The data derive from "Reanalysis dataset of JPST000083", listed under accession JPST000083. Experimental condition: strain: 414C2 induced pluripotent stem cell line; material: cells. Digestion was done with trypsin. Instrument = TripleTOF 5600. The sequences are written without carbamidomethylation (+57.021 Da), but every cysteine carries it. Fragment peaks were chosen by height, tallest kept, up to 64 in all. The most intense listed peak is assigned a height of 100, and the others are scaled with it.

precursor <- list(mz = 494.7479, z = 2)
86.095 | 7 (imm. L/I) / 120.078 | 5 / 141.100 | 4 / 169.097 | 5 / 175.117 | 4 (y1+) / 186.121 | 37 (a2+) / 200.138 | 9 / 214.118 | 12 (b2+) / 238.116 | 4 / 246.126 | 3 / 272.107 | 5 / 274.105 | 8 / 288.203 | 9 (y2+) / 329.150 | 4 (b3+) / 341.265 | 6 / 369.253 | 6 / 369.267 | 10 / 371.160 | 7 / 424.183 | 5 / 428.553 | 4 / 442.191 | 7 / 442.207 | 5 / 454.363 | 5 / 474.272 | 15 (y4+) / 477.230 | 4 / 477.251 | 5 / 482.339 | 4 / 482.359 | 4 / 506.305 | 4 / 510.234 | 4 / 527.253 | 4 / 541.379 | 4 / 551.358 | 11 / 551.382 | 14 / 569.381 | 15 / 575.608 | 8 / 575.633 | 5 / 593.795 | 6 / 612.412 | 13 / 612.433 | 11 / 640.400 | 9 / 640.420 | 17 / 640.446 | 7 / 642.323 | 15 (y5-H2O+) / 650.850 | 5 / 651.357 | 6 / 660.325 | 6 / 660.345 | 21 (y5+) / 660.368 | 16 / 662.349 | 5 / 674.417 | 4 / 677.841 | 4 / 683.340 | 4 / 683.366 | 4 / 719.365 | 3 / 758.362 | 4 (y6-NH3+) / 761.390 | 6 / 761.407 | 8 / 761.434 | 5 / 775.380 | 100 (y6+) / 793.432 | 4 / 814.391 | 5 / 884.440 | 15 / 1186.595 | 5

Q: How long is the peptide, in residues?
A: 8 residues.

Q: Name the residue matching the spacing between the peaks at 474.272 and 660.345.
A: Subtraction gives 186.073, which matches the residue mass of tryptophan (W) (186.079).

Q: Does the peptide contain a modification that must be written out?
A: No.

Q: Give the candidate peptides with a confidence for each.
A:
  NVDWGEIR [very high]

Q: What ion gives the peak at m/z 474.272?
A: What appears at m/z 474.272 is y4+, namely the last 4 residues (GEIR), charge 1+.

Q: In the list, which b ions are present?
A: b2 and b3.